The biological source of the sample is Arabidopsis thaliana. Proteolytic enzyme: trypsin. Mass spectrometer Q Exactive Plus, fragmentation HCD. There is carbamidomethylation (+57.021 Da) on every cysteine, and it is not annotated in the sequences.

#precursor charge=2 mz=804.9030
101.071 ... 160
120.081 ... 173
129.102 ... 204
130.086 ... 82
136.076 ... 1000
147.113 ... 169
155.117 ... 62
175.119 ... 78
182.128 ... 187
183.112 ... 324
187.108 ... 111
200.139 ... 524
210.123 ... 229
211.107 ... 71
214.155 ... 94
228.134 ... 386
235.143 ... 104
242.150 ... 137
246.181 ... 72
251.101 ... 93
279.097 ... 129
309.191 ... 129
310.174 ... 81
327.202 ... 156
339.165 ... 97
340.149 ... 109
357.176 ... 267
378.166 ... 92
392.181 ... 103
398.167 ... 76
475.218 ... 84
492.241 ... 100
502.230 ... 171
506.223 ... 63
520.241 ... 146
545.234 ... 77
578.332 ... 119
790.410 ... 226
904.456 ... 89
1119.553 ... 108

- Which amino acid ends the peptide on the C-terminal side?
  Lysine, K.

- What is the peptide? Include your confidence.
  * QVVYSQNPDANFVK (prob. 99%)

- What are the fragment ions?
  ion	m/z
a1	101.071
imm(F)	120.081
y1-H2O	129.102
y1-NH3	130.086
imm(Y)	136.076
y1	147.113
a2	200.139
b2-H2O	210.123
b2-NH3	211.107
b2	228.134
y2	246.181
int(YS)	251.101
b3-H2O	309.191
b3-NH3	310.174
b3	327.202
int(NPDA)	398.167
int(PDANF)	545.234
y5	578.332
y7	790.410
y8	904.456
y10	1119.553

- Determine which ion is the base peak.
  That peak, m/z 136.076, is imm(Y): the immonium ion of tyrosine.